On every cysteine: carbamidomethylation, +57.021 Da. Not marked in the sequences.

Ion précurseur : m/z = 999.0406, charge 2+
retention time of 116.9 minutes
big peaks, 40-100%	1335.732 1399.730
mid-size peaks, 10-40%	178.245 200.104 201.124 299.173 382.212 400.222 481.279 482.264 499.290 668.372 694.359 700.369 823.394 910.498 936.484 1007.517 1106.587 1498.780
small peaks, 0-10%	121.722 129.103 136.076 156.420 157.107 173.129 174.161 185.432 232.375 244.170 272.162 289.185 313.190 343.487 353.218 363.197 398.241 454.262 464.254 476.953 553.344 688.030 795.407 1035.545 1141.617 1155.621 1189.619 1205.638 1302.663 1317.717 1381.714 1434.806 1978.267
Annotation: 129.10 [y(1)-18], 173.13 [a(2)], 200.10 [AQ internal], 201.12 [b(2)], 244.17 [a(3)], 272.16 [b(3)], 299.17 [AQV internal], 313.19 [LAQ internal], 382.21 [b(4)-18], 398.24 [AQVV internal], 400.22 [b(4)], 464.25 [y(4)], 481.28 [b(5)-18], 482.26 [b(5)-17], 499.29 [b(5)], 668.37 [y(13)-64(2+)], 700.37 [y(13)(2+)], 1205.64 [y(11)], 1302.66 [y(12)], 1335.73 [y(13)-64], 1381.71 [y(13)-18], 1399.73 [y(13)], 1434.81 [y(14)-64], 1498.78 [y(14)]
Candidates:
#1 SLAQVVPPGSQNIEIAVM[+15.9949]K, high
PTMs: oxidation on M18 | Formula: C87H149N23O28S | Error: +0.2 ppm | Explained intensity: 64% | Bonds covered: 8 of 18 | From protein: Proteasome subunit alpha type-7 (pas-4, Q95005) | Organism: Caenorhabditis elegans | Neutral mass: 1996.067 Da | Residues the ladder does not order: S1-L2, G9-I15, A16-K19

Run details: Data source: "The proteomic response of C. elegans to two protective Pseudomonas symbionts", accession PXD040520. Sample: Caenorhabditis elegans. Sample conditions: material: whole body; genotype: wild type; treatment: Pseudomonas lurida MYb11; time: 12 h post L4 (young adult); medium: peptone-free medium plates. The digesting enzyme was trypsin. Which instrument and fragmentation? Orbitrap Fusion Lumos and HCD.